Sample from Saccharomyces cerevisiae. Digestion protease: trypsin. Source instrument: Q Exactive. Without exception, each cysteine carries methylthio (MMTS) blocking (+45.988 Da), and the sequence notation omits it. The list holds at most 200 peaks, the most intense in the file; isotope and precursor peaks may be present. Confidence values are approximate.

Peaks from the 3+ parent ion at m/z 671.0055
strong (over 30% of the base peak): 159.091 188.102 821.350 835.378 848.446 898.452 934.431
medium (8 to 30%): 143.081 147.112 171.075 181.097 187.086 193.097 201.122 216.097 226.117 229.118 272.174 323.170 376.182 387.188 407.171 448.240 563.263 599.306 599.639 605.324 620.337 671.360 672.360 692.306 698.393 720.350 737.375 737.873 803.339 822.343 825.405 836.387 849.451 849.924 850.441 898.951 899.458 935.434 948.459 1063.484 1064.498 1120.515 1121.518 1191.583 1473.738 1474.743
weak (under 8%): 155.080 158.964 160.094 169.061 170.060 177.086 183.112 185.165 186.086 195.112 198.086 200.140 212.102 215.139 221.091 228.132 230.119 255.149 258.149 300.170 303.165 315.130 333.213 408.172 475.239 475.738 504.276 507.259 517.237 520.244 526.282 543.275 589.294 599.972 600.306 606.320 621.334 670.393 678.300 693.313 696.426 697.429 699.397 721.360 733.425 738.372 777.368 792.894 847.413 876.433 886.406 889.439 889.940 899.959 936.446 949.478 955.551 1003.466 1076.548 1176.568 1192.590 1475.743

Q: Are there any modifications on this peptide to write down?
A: No, there is none to report.

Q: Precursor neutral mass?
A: (m/z − 1.00728) × 3 = 2009.995 Da.

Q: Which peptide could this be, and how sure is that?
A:
1) NTPPQPSLLDIDDTKNDK - secure, 99%

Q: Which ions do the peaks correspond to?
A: 147.112 -> y1; 188.102 -> a2; 198.086 -> b2-H2O; 216.097 -> b2; 303.165 -> y5^2+; 323.170 -> PPQ internal; 376.182 -> y3; 504.276 -> y4; 526.282 -> PSLLD internal; 599.306 -> y16^3+; 599.639 -> y16^3+ 13C; 599.972 -> y16^3+ 13C2; 600.306 -> y16^3+ 13C3; 605.324 -> y5; 620.337 -> PPQPSL internal; 621.334 -> PPQPSL internal 13C; 720.350 -> y6; 721.360 -> y6 13C; 737.375 -> y13^2+; 737.873 -> y13^2+ 13C; 738.372 -> y13^2+ 13C2; 792.894 -> y14-NH3^2+; 835.378 -> y7; 836.387 -> y7 13C; 849.924 -> y15^2+; 898.452 -> y16^2+; 898.951 -> y16^2+ 13C; 899.458 -> y16^2+ 13C2; 899.959 -> y16^2+ 13C3; 948.459 -> y8; 1063.484 -> y9; 1176.568 -> y10; 1473.738 -> y13; 1474.743 -> y13 13C; 1475.743 -> y13 13C2